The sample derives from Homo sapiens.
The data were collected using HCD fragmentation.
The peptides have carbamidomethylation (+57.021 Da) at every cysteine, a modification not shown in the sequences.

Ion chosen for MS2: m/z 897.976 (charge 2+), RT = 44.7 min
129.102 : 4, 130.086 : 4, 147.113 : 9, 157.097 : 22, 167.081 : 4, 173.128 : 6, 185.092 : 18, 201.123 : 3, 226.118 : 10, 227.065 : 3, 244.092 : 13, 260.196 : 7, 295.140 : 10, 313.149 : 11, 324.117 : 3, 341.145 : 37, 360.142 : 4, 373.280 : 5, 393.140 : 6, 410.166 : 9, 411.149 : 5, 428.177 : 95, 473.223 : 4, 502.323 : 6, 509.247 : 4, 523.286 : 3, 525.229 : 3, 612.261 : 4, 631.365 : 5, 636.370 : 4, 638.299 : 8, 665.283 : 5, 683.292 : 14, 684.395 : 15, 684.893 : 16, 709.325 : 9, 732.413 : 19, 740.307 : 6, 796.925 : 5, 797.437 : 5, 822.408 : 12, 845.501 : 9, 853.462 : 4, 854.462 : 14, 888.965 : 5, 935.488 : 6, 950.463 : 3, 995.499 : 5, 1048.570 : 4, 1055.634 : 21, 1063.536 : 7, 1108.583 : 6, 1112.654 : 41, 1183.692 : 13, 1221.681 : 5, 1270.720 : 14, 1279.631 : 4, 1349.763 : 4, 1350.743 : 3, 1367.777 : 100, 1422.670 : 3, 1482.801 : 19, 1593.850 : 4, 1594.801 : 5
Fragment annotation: y1 +K (147.113), y2 +I (260.196), y3 +L (373.280), y4 +E (502.323), y5 +E (631.365), y6 +T (732.413), y7 +L (845.501), y9 +PL (1055.634), y10 +G (1112.654), y11 +A (1183.692), y12 +S (1270.720), y13 +P (1367.777), y13^2 (684.395), y14 +D (1482.801), y16^2 +PQ (854.462), b2 +SP (185.092), b3 +Q (313.149), b4 +D (428.177), b5 +P (525.229), b6 +S (612.261), b7 +A (683.292), b10 +GPL (950.463), b11 +L (1063.536), b14 +TEE (1422.670), y1-H2O (129.102), y1-NH3 (130.086), y13-H2O (1349.763), y13-NH3 (1350.743), y15-H2O^2 (796.925), b2-H2O (167.081), b3-H2O (295.140), b4-H2O (410.166), b4-NH3 (411.149), b7-H2O (665.283), a2 (157.097), precursor-H2O^2 (888.965), internal-PQ (226.118), internal-QD (244.092), internal-PQD (341.145), internal-TEE (360.142), internal-LTEE (473.223), internal-PSAGPL (523.286), y13^2+i (684.893)
Best hit: SPQDPSAGPLLTEELIK
Chance of being right: 99%
Calculated mass: 1793.9411 Da
Intensity explained: 85%
Neutral mass: 1793.937 Da
Order not fixed by the main ion series: P9-L10